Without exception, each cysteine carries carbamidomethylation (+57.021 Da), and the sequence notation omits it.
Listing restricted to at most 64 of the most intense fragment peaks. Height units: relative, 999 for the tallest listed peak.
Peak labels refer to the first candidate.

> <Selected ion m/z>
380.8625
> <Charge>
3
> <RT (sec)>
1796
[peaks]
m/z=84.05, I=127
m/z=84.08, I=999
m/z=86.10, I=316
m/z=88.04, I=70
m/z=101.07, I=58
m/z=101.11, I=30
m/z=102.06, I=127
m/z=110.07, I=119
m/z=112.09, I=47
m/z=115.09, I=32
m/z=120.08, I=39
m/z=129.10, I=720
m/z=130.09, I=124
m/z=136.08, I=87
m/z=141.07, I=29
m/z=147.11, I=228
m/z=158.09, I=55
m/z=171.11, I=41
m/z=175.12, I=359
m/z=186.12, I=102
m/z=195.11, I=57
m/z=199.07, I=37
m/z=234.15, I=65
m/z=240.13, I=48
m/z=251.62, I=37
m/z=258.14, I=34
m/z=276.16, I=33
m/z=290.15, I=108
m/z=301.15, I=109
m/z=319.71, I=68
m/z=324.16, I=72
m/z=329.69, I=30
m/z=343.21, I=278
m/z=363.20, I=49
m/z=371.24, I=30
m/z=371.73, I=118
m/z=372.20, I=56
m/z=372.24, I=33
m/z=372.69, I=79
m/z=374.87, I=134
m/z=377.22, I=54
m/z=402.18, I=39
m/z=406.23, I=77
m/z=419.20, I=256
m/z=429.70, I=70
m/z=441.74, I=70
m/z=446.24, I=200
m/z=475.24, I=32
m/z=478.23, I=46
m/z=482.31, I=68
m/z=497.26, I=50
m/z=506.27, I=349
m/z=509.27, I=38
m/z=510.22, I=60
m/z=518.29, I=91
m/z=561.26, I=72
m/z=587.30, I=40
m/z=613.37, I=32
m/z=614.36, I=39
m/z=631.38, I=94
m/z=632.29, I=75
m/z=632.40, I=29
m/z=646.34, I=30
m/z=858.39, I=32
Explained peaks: 175.12 [y1] | 290.15 [y2] | 195.11 [y3(2+)] | 446.24 [y4] | 561.26 [y5] | 632.29 [y6] | 858.39 [y8] | 429.70 [y8(2+)] | 478.23 [y9(2+)] | 186.12 [b2] | 509.27 [b5] | 158.09 [y1-17] | 363.20 [b4-17] | 84.05 [imm. E-18] | 84.08 [imm. K-17] | 88.04 [imm. D] | 101.11 [imm. K] | 102.06 [imm. E] | 112.09 [imm. R-17]
Best match: GKPPEADGVDR (confident)
Modifications: none | Elemental formula: C47H77N15O18 | Cleavages seen: 8 of 10 | Measured neutral mass: 1139.566 Da | Order taken from the database: G1-K2, P4-E5

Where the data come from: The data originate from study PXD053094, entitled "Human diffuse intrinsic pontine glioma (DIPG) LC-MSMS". The biological source of the sample is Homo sapiens. The protease here was trypsin. The mass spectrometer used was Q Exactive HF, with HCD as the fragmentation method.